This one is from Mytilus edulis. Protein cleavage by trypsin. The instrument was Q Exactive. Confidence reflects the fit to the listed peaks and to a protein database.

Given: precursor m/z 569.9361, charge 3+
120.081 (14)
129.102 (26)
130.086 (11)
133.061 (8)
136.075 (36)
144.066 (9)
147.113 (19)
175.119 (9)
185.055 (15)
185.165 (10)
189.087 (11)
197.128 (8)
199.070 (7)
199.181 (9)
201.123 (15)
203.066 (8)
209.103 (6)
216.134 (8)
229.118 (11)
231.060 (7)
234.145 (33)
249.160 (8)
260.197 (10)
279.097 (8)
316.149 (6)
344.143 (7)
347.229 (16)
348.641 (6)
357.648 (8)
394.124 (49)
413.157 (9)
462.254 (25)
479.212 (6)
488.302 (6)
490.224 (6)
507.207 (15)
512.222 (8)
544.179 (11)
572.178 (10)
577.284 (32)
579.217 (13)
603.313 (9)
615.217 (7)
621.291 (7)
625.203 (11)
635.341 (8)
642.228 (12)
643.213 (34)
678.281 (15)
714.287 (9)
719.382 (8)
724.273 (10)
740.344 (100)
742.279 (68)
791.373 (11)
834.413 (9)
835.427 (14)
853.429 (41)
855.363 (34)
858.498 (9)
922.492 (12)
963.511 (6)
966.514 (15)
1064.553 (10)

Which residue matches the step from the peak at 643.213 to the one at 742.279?
The difference is 99.066, which corresponds to valine (V), residue mass 99.068.

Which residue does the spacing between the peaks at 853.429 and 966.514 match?
The gap amounts to 113.085; the matching residue is leucine or isoleucine (L/I) at residue mass 113.084.

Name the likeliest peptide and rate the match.
* DN[Deamidated]GM[Oxidation]HAVIIYDDLSK | 95%

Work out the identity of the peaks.
y1+ at 147.113, y2+ at 234.145, y3+ at 347.229, y4+ at 462.254, y5+ at 577.284, y6+ at 740.344, y7+ at 853.429, y8+ at 966.514, b2+ at 231.060, b5+ at 572.178, b6+ at 643.213, b7+ at 742.279, b8+ at 855.363, y1-H2O+ at 129.102, y1-NH3+ at 130.086, y2-H2O+ at 216.134, y7-H2O+ at 835.427, b6-CH4SO+ at 579.217, b6-H2O+ at 625.203, b7-CH4SO+ at 678.281, b7-H2O+ at 724.273, b8-CH4SO+ at 791.373, a2+ at 203.066, a5+ at 544.179, a6+ at 615.217, a7+ at 714.287, int. LS at 201.123, int. HA at 209.103, int. DL at 229.118, int. YD at 279.097, int. DLS at 316.149, int. DDL at 344.143, int. YDD at 394.124, int. GM[Oxidation]HA at 413.157, int. IYDD at 507.207, imm Y at 136.075

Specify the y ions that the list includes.
y1, y2, y3, y4, y5, y6, y7 and y8.

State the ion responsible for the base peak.
Assignment for m/z 740.344: y6+, i.e. the last 6 residues (YDDLSK), charge 1+.

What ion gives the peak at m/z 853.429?
That's y7+ at m/z 853.429, in other words the last 7 residues (IYDDLSK), charge 1+.

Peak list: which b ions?
b2, b5, b6, b7 and b8.